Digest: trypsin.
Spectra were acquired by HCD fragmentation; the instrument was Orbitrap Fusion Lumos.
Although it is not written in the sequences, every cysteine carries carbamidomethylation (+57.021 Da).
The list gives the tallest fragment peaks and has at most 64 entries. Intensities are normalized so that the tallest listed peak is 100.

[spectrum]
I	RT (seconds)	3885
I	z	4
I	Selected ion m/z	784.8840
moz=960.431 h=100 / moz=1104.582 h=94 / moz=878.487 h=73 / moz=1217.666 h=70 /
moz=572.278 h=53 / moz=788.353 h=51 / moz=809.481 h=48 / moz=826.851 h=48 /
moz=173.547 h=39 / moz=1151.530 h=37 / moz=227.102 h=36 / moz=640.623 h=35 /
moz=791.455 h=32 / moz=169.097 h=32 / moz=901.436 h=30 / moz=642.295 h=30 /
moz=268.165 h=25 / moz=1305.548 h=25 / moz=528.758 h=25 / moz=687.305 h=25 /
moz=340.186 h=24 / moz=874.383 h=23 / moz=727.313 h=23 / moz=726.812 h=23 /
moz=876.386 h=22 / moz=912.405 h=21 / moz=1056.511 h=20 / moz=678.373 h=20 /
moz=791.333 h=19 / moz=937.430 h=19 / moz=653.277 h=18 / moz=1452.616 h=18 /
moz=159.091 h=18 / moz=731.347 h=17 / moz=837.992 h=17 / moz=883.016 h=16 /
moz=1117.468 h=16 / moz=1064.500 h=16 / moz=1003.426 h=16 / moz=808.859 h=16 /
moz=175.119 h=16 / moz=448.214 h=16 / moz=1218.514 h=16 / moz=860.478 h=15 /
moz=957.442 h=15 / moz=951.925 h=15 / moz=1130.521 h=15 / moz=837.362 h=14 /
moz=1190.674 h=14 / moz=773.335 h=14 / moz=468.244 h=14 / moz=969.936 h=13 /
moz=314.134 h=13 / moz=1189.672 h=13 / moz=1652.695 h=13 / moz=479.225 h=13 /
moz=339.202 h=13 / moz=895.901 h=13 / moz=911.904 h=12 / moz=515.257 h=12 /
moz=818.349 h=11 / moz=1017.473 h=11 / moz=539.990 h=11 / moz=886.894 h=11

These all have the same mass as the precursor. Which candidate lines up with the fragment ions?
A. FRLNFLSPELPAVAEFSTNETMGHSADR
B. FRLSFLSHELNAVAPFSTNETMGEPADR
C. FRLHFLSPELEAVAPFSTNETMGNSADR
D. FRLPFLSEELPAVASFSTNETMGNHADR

A. Number of matched b and y ions: 24 for A, 2 for B, 2 for C and 2 for D.

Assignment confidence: 0.99
Fragment ions: y18(2+) (960.431), b9 (1104.582), b7 (878.487), b10 (1217.666), y15(2+) (826.851), internal-PE (227.102), y18(3+) (640.623), b6 (791.455), internal-PA (169.097), y6 (642.295), internal-PAV (268.165), y12 (1305.548), internal-PEL (340.186), y8 (874.383), y13(2+) iso1 (727.313), y13(2+) (726.812), y16(2+) (876.386), y17(2+) iso1 (912.405), b5 (678.373), y14(2+) (791.333), y12(2+) (653.277), y13 (1452.616), y10 (1117.468), y9 (1003.426), y1 (175.119), y4 (448.214), y11 (1218.514), b7-H2O (860.478), y18-NH3(2+) (951.925), a10 iso1 (1190.674), y7 (773.335), internal-PAVAE (468.244), internal-SPE (314.134), a10 (1189.672), y15 (1652.695), internal-PAVA (339.202), y17(2+) (911.904)